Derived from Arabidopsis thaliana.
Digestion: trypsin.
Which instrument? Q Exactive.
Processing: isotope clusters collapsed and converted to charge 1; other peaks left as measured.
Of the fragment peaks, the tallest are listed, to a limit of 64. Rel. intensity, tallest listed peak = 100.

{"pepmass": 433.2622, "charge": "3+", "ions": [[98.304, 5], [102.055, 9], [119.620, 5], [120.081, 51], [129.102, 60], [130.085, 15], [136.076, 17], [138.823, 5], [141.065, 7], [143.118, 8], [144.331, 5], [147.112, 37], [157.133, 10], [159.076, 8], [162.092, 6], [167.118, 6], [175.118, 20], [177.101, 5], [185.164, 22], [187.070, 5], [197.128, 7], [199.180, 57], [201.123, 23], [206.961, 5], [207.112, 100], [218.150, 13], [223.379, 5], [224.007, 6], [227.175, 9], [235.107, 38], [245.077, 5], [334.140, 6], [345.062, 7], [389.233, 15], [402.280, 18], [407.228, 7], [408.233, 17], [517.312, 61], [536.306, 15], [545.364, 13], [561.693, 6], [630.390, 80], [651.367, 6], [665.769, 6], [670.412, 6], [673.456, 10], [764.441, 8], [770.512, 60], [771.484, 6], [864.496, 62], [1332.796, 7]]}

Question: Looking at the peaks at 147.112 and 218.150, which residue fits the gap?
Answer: The observed gap, 71.038, agrees with the residue mass of alanine (A), 71.037.

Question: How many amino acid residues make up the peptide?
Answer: Residues: 12.

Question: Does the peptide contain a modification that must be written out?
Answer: None to report.

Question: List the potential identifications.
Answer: {"LLGEDPKLTLAK": "very strong, 99%"}

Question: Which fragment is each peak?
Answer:
mz,ion
102.055,imm. E
129.102,y1-H2O
130.085,y1-NH3
147.112,y1
199.180,a2
201.123,y2-NH3
218.150,y2
227.175,b2
536.306,y10++
545.364,y5
673.456,y6
770.512,y7

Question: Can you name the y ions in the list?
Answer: y1, y2, y5, y6, y7 and y10.